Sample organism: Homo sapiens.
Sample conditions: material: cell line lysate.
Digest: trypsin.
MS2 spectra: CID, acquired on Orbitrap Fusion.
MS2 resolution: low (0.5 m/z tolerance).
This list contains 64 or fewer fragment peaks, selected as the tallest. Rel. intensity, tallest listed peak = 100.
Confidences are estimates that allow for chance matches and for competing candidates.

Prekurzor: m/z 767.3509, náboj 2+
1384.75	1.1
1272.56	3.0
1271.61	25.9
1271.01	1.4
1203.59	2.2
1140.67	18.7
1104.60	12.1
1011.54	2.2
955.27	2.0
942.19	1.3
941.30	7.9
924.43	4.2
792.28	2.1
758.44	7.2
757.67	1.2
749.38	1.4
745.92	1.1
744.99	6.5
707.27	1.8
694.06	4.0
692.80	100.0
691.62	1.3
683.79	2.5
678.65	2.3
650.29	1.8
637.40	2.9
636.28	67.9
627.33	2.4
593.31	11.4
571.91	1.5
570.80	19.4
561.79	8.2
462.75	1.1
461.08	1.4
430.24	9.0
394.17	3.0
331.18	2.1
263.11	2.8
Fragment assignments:
263.11 → y2 +LM
394.17 → y3 +M
941.30 → y9
1104.60 → y10 +Y
1203.59 → y11 +V
331.18 → b1 +(tmt)-T
430.24 → b2 +V
593.31 → b3 +Y
924.43 → b7
1011.54 → b8 +S
1140.67 → b9 +E
1271.61 → b10 +M
758.44 → precursor-H2O++
942.19 → y9 isotope
1272.56 → b10 isotope
Shortlist:
- (tmt)-TVYGGGC(cam)SEMLM (prob. 0.99)
Formula: C61[13C]4H105N14[15N]O21S3 | Mass error: -0.2 ppm | Intensity explained: 32% | Cleavages seen: 7 of 11 | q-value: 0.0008 | Protein match: T-complex protein 1 subunit beta (CCT2, P78371) | Species: Homo sapiens | Neutral mass: 1532.687 Da | Cleavage: one end was not made by the enzyme | Stretches of unproven order: G4-C7, L11-M12